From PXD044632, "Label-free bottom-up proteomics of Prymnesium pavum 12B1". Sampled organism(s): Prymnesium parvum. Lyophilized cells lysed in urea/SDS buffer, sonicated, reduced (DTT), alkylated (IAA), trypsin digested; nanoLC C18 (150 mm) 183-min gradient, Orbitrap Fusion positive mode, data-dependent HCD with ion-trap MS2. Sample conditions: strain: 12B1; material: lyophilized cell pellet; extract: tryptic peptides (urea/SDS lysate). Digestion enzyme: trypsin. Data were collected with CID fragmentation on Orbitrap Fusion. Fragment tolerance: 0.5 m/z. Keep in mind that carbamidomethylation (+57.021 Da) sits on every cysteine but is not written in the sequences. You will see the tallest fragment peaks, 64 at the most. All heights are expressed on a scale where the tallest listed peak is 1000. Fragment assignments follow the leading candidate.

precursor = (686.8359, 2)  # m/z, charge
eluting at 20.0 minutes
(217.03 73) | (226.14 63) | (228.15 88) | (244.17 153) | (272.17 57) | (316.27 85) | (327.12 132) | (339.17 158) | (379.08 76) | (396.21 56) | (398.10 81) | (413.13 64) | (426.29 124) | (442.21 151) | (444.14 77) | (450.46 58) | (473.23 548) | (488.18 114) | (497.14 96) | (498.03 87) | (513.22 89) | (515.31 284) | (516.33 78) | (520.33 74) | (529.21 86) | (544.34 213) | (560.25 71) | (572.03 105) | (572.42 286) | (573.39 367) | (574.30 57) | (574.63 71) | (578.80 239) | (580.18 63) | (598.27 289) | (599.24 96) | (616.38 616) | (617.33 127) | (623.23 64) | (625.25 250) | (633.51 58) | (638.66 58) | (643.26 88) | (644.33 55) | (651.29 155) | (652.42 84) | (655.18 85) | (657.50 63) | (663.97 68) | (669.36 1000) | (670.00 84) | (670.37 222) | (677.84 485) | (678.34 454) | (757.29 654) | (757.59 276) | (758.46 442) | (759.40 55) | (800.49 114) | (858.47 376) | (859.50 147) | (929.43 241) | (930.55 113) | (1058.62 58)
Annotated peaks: y6 = 573.39, y8 = 757.29, y9 = 858.47, y10 = 929.43, y12(2+) = 578.80, b2 = 217.03, b3 = 316.27, b4 = 444.14, b5 = 515.31, b6 = 616.38, b8 = 800.49, y11-18(2+) = 520.33, b4-18 = 426.29, b6-18 = 598.27, p-18(2+) = 677.84, b5 iso1 = 516.33, y6 iso1 = 574.30, b6 iso1 = 617.33, y9 iso1 = 859.50, y10 iso1 = 930.55
Best candidate: SEVQATPSPGQSGK, 99%
Modifications: none | Chemical formula: C56H93N17O23 | Monoisotopic mass: 1371.6630 Da | Precursor error: -4.2 ppm | Intensity explained: 41% | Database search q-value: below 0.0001 | Organism: Prymnesium parvum